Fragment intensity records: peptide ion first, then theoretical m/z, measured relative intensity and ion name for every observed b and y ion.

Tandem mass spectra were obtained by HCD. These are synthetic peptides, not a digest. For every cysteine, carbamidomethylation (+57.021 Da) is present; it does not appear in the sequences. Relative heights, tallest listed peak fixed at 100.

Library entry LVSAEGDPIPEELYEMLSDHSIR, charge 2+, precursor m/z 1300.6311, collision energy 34
* 175.119,79.39 [y1]
* 213.160,8.34 [b2]
* 288.203,80.42 [y2]
* 375.235,9.12 [y3]
* 512.294,100.00 [y4]
* 627.321,12.59 [y5]

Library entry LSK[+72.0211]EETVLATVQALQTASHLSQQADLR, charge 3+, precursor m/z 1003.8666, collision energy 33
* 175.119,74.71 [y1]
* 201.123,55.42 [b2]
* 288.203,100.00 [y2]
* 330.166,29.91 [b5^2+]
* 401.239,32.40 [b3]
* 530.282,24.07 [b4]
* 659.325,21.77 [b5]
* 784.413,14.75 [y14^2+]
* 817.416,40.01 [y7]
* 930.500,31.20 [y8]
* 1019.537,71.58 [y19^2+]
* 1067.559,52.05 [y9]
* 1076.079,69.73 [y20^2+]
* 1125.614,60.25 [y21^2+]
* 1154.591,59.72 [y10]
* 1225.628,46.14 [y11]
* 1240.659,26.83 [y23^2+]
* 1326.676,71.24 [y12]
* 1454.735,31.30 [y13]

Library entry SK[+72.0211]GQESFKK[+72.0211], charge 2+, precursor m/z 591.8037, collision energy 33
* 219.134,0.76 [y1]
* 288.155,27.93 [b2]
* 345.177,10.02 [b3]
* 347.229,24.18 [y2]
* 473.235,2.37 [b4]
* 494.297,8.53 [y3]
* 548.288,5.95 [y8^2+]
* 581.329,18.08 [y4]
* 602.278,1.51 [b5]
* 689.310,0.62 [b6]
* 710.372,14.29 [y5]
* 836.378,0.94 [b7]
* 838.430,6.79 [y6]
* 895.452,100.00 [y7]
* 964.473,0.30 [b8]
* 1095.568,1.30 [y8]

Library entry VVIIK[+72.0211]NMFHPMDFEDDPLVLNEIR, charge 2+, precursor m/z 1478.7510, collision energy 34
* 175.119,20.63 [y1]
* 199.144,16.00 [b2]
* 288.203,14.34 [y2]
* 312.228,23.45 [b3]
* 425.312,6.77 [b4]
* 644.373,9.94 [y5]
* 870.512,12.18 [b7]
* 953.578,100.00 [y8]
* 1068.605,16.65 [y9]
* 1154.639,8.91 [b9]
* 1459.743,8.16 [y12]
* 1574.770,9.93 [y13]
* 1802.863,24.32 [y15]

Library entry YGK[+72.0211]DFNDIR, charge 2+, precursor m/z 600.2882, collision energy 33
* 175.119,21.70 [y1]
* 221.092,10.20 [b2]
* 288.203,94.09 [y2]
* 403.230,9.45 [y3]
* 421.208,31.71 [b3]
* 490.246,8.11 [y7^2+]
* 517.273,15.31 [y4]
* 536.235,7.83 [b4]
* 664.341,47.88 [y5]
* 683.304,0.94 [b5]
* 779.368,100.00 [y6]
* 912.373,1.40 [b7]
* 979.484,27.93 [y7]
* 1036.506,83.94 [y8]

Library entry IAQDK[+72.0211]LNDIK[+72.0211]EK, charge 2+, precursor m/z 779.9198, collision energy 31
* 147.113,75.20 [y1]
* 185.128,51.61 [b2]
* 276.155,68.12 [y2]
* 313.187,27.91 [b3]
* 428.214,44.97 [b4]
* 476.271,86.52 [y3]
* 566.316,19.09 [y8^2+]
* 589.356,39.75 [y4]
* 623.830,11.14 [y9^2+]
* 628.330,20.46 [b5]
* 642.346,1.89 [b10^2+]
* 687.859,18.68 [y10^2+]
* 704.383,42.11 [y5]
* 706.867,2.90 [b11^2+]
* 723.378,8.07 [y11^2+]
* 741.414,4.25 [b6]
* 818.425,100.00 [y6]
* 855.457,5.31 [b7]
* 931.509,88.53 [y7]
* 970.484,8.21 [b8]
* 1131.626,40.82 [y8]
* 1246.652,80.47 [y9]
* 1374.711,23.14 [y10]
* 1412.727,2.15 [b11]
* 1445.748,9.80 [y11]

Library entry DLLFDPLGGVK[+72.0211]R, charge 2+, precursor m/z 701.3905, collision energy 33
* 175.119,18.70 [y1]
* 229.118,49.88 [b2]
* 342.202,15.66 [b3]
* 375.235,1.34 [y2]
* 399.745,8.76 [y7^2+]
* 489.271,1.31 [b4]
* 531.325,2.91 [y4]
* 588.346,16.49 [y5]
* 701.350,14.87 [b6]
* 701.430,11.54 [y6]
* 798.483,100.00 [y7]
* 814.435,1.50 [b7]
* 913.510,27.08 [y8]
* 1060.579,29.91 [y9]
* 1173.663,4.71 [y10]

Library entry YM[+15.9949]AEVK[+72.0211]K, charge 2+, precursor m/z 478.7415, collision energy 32
* 147.113,16.71 [y1]
* 311.106,22.33 [b2]
* 347.229,30.25 [y2]
* 382.143,3.93 [b3]
* 397.210,6.28 [y6^2+]
* 405.689,0.61 [b6^2+]
* 446.297,20.69 [y3]
* 511.186,2.64 [b4]
* 575.340,11.91 [y4]
* 610.254,2.00 [b5]
* 646.377,100.00 [y5]
* 793.412,21.31 [y6]
* 810.370,2.56 [b6]

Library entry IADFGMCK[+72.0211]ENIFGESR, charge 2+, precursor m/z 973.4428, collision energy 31
* 175.119,47.39 [y1]
* 185.128,25.51 [b2]
* 262.151,66.60 [y2]
* 300.155,85.99 [b3]
* 391.194,14.14 [y3]
* 447.224,3.71 [b4]
* 448.215,45.41 [y4]
* 504.245,8.74 [b5]
* 562.741,1.66 [b9^2+]
* 595.283,100.00 [y5]
* 635.286,12.35 [b6]
* 656.304,1.77 [y10^2+]
* 676.305,4.39 [b11^2+]
* 708.367,24.67 [y6]
* 750.334,1.57 [y12^2+]
* 822.410,54.88 [y7]
* 951.453,56.64 [y8]
* 995.432,1.18 [b8]
* 1151.569,31.62 [y9]
* 1442.640,2.57 [y11]
* 1499.662,13.43 [y12]

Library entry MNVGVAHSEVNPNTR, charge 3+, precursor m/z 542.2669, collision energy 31
* 175.119,33.23 [y1]
* 244.135,7.07 [y4^2+]
* 246.091,26.12 [b2]
* 345.159,100.00 [b3]
* 402.181,1.05 [b4]
* 487.262,12.59 [y4]
* 527.257,39.45 [y9^2+]
* 562.776,9.95 [y10^2+]
* 569.769,1.16 [b11^2+]
* 601.305,8.09 [y5]
* 618.296,3.27 [b12^2+]
* 640.821,15.59 [y12^2+]
* 690.355,7.97 [y13^2+]
* 700.374,10.12 [y6]
* 709.345,8.65 [b7]
* 747.376,6.82 [y14^2+]
* 829.416,4.98 [y7]
* 916.448,9.49 [y8]
* 925.420,5.38 [b9]